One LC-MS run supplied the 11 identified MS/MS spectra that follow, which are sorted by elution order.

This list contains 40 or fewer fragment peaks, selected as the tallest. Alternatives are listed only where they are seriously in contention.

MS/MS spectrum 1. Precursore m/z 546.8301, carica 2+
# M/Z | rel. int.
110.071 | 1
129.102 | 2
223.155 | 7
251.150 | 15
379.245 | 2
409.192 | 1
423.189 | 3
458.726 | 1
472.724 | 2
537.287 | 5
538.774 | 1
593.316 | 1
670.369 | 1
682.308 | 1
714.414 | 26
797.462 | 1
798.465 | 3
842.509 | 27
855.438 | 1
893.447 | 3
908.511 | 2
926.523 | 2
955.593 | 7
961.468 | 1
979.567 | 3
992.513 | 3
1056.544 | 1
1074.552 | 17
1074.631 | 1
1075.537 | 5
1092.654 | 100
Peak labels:
714.414: y(6)
842.509: y(7)
955.593: y(8)
251.150: b(2)
379.245: b(3)
223.155: a(2)
1092.654: prec
110.071: imm H
Peptide: HLKPISREL, probability 90%
Chemical formula: C49H85N15O13 | Bonds covered: 3 of 8

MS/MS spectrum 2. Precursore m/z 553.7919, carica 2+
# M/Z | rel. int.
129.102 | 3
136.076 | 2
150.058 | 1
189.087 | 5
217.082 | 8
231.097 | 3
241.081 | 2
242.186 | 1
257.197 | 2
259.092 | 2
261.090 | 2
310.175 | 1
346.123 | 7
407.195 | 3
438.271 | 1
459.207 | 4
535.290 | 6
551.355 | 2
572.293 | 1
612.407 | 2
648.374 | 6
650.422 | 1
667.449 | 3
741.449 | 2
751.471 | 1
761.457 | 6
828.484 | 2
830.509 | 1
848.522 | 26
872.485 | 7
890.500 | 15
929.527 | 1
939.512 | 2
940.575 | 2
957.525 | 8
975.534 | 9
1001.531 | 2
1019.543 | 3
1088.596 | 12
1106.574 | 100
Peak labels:
150.058: y(1)
407.195: y(3)
535.290: y(4)
648.374: y(5)
761.457: y(6)
890.500: y(7)
1019.543: y(8)
217.082: b(2)
346.123: b(3)
459.207: b(4)
572.293: b(5)
828.484: b(7)
957.525: b(8)
261.090: y(2)-H2O
872.485: y(7)-H2O
1001.531: y(8)-H2O
939.512: b(8)-H2O
189.087: a(2)
929.527: a(8)
1106.574: prec
Peptide: SEELIKKEM, probability 99%
Chemical formula: C47H83N11O17S | Bonds covered: 8 of 8
Probable co-eluting peptide: EEPTVIKKY (2+, m/z 553.81): b(2) 259.092, y(2) 310.175, y(3) 438.271, y(4) 551.355, y(5) 650.422, y(6) 751.471, y(7) 848.522

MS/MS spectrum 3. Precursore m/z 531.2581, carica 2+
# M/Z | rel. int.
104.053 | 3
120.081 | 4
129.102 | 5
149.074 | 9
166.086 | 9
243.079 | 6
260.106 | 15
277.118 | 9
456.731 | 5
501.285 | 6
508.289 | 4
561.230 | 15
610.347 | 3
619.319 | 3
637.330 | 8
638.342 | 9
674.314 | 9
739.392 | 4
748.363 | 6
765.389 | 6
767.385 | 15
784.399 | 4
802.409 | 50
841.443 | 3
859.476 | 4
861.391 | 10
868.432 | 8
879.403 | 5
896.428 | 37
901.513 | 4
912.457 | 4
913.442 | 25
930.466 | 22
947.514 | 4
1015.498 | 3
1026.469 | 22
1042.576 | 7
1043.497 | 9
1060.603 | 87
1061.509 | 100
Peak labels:
166.086: y(1)
561.230: y(4)
674.314: y(5)
802.409: y(6)
930.466: y(7)
260.106: b(2)
501.285: b(4)
638.342: b(5)
767.385: b(6)
896.428: b(7)
277.118: y(2)-H2O
784.399: y(6)-H2O
912.457: y(7)-H2O
913.442: y(7)-NH3
456.731: y(7)-H2O 2+
243.079: b(2)-NH3
879.403: b(7)-NH3
610.347: a(5)
739.392: a(6)
868.432: a(7)
1061.509: prec
508.289: KIHE internal
104.053: imm M
120.081: imm F
Peptide: MQKIHEEF, probability 99%
Chemical formula: C47H72N12O14S | Bonds covered: 7 of 7

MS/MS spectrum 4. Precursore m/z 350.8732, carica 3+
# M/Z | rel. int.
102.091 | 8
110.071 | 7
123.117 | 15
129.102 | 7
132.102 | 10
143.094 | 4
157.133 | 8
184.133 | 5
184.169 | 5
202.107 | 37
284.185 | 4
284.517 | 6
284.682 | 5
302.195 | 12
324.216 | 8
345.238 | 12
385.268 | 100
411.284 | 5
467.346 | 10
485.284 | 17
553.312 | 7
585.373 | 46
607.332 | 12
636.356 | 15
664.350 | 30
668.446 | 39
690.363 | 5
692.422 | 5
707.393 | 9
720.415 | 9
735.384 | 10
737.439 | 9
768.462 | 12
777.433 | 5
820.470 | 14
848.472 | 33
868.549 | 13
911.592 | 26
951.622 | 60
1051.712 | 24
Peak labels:
132.102: y(1)
607.332: b(5)
720.415: b(6)
848.472: b(7)
157.133: a(2)
692.422: a(6)
110.071: imm H
Peptide: ALHERIQAL, probability 90%
Chemical formula: C46H79N15O13 | Bonds covered: 4 of 8

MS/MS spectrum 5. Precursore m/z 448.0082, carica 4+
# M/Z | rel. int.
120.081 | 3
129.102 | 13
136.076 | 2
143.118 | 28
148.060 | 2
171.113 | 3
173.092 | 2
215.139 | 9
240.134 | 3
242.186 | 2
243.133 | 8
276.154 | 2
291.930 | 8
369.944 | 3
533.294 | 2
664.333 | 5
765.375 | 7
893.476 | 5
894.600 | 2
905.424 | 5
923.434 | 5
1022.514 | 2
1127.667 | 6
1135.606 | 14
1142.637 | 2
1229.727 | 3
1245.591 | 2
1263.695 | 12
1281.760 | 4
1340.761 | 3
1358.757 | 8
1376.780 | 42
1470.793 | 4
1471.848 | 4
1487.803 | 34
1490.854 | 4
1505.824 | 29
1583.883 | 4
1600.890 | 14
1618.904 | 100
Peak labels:
148.060: y(1)
276.154: y(2)
533.294: y(4)
664.333: y(5)
765.375: y(6)
893.476: y(7)
1022.514: y(8)
1135.606: y(9)
1263.695: y(10)
1376.780: y(11)
1505.824: y(12)
1618.904: y(13)
171.113: b(2)
1358.757: y(11)-H2O
1487.803: y(12)-H2O
1600.890: y(13)-H2O
143.118: a(2)
215.139: LE-CO internal
242.186: LK internal
243.133: LE internal
Peptide: GLLELKIEKTMKEKE, probability 99%
Chemical formula: C79H141N19O25S | Bonds covered: 12 of 14

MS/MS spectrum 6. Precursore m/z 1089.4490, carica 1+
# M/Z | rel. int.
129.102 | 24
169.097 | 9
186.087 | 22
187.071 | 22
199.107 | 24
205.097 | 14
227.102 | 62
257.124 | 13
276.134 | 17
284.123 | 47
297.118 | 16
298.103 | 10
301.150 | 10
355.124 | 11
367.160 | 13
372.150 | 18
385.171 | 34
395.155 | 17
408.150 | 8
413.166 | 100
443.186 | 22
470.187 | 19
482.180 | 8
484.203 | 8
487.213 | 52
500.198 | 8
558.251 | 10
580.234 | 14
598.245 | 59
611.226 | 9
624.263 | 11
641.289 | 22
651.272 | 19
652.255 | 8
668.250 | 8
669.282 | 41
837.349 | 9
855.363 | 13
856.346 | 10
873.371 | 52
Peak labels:
205.097: y(1)
276.134: y(2)
873.371: y(8)
500.198: b(5)
855.363: y(8)-H2O
856.346: y(8)-NH3
611.226: b(6)-H2O
668.250: b(7)-H2O
Peptide: SEPEGEGQAW, probability 99%
Chemical formula: C46H64N12O19 | Bonds covered: 4 of 9

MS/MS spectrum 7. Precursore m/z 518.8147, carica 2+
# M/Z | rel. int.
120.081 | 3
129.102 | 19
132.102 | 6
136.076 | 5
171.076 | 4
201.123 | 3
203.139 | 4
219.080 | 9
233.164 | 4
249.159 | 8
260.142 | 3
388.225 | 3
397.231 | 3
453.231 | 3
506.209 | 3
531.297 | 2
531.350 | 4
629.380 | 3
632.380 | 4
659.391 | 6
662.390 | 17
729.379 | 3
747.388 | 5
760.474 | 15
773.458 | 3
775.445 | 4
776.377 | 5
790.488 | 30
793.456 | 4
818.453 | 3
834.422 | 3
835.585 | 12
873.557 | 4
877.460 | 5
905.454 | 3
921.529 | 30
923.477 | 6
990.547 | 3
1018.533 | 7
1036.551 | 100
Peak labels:
132.102: y(1)
632.380: y(5)
760.474: y(6)
873.557: y(7)
388.225: b(3)-NH3
249.159: a(2)
136.076: imm Y
Peptide: YLKMLQKL, probability 90%
Chemical formula: C49H85N11O11S | Bonds covered: 4 of 7
Probable co-eluting peptide: DMKMKISAL (2+, m/z 518.78): y(2) 203.139, b(4) 506.209, y(5) 531.350, y(6) 662.390, b(6) 747.388, y(7) 790.488, b(7) 834.422, b(8) 905.454, y(8) 921.529

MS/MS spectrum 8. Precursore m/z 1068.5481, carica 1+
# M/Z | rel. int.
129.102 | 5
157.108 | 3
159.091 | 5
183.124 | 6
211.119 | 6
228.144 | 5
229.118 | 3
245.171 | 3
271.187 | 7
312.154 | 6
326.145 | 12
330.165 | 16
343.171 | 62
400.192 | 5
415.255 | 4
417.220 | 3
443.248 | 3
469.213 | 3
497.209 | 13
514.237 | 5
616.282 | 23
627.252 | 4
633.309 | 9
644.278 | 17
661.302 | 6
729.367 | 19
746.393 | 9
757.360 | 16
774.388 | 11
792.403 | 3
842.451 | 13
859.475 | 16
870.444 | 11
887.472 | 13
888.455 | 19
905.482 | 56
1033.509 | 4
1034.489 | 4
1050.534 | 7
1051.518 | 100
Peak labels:
228.144: b(2)
343.171: b(3)
400.192: b(4)
514.237: b(5)
661.302: b(6)
774.388: b(7)
887.472: b(8)
497.209: b(5)-NH3
644.278: b(6)-NH3
757.360: b(7)-NH3
870.444: b(8)-NH3
633.309: a(6)
746.393: a(7)
859.475: a(8)
1050.534: prec-H2O
1051.518: prec-NH3
Peptide: RADGNFLLY, probability 99%
Chemical formula: C49H73N13O14 | Bonds covered: 7 of 8

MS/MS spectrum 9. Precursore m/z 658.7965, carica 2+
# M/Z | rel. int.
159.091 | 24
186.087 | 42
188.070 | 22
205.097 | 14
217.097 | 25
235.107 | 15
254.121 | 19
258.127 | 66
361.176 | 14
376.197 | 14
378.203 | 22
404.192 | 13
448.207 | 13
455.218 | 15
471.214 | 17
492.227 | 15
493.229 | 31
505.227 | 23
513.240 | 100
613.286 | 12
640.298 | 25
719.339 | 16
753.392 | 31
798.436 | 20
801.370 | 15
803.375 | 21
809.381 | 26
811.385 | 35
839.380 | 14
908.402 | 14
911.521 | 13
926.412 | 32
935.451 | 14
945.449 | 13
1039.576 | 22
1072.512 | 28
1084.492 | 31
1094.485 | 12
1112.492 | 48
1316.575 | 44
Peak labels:
205.097: y(1)
935.451: y(7)
1072.512: y(8)
839.380: b(7)
926.412: b(8)
1112.492: b(9)
908.402: b(8)-H2O
1094.485: b(9)-H2O
811.385: a(7)
1084.492: a(9)
1316.575: prec
159.091: imm W
Peptide: DEHARVMSWW, probability 99%
Chemical formula: C59H81N17O16S | Bonds covered: 5 of 9

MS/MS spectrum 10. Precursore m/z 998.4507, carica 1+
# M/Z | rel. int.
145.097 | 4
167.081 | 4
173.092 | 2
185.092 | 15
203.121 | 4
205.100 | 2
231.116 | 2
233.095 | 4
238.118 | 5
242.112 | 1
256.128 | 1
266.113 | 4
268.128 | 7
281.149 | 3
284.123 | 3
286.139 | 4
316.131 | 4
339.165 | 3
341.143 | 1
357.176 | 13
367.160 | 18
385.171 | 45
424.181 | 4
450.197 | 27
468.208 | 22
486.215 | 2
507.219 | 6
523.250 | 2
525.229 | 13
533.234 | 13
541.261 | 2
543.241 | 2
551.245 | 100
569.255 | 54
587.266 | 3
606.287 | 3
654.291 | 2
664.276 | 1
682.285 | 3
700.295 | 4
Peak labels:
281.149: y(2)
284.123: b(3)
385.171: b(4)
486.215: b(5)
587.266: b(6)
367.160: b(4)-H2O
468.208: b(5)-H2O
569.255: b(6)-H2O
700.295: b(7)-H2O
185.092: a(2)
256.128: a(3)
357.176: a(4)
145.097: TA-CO internal
173.092: TA internal
203.121: MV-CO internal
205.100: TM-CO internal
231.116: MV internal
233.095: TM internal
Peptide: (pyro)-QTATTTMVY, probability 99%
Chemical formula: C43H67N9O16S | Bonds covered: 5 of 8

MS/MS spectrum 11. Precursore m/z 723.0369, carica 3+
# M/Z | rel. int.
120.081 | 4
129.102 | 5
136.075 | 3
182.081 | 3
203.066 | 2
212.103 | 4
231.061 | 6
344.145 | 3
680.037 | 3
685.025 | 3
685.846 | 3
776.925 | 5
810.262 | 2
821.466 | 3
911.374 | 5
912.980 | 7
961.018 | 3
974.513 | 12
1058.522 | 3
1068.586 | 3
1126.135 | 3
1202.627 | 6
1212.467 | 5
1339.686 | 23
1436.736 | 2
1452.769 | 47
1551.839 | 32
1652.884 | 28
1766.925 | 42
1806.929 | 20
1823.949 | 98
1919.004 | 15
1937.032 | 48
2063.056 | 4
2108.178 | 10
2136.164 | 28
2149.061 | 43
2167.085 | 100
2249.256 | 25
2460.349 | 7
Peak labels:
974.513: y(8)
1202.627: y(10)
1339.686: y(11)
1452.769: y(12)
1551.839: y(13)
1652.884: y(14)
1766.925: y(15)
1823.949: y(16)
1937.032: y(17)
231.061: b(2)
344.145: b(3)
1806.929: y(16)-NH3
203.066: a(2)
2167.085: prec
Peptide: DDLGNTVIHLDQALARMRE, probability 99%
Chemical formula: C90H151N29O31S | Bonds covered: 9 of 18

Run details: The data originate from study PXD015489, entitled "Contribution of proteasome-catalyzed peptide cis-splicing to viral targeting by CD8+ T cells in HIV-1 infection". The sample was prepared from Homo sapiens. Sample details: strain: C8166; material: T cell line cells; treatment: uninfected; extract: HLA class I-bound peptides (W6/32 immunoprecipitation). These are peptides measured without any protease digest. MS used: Orbitrap Fusion Lumos.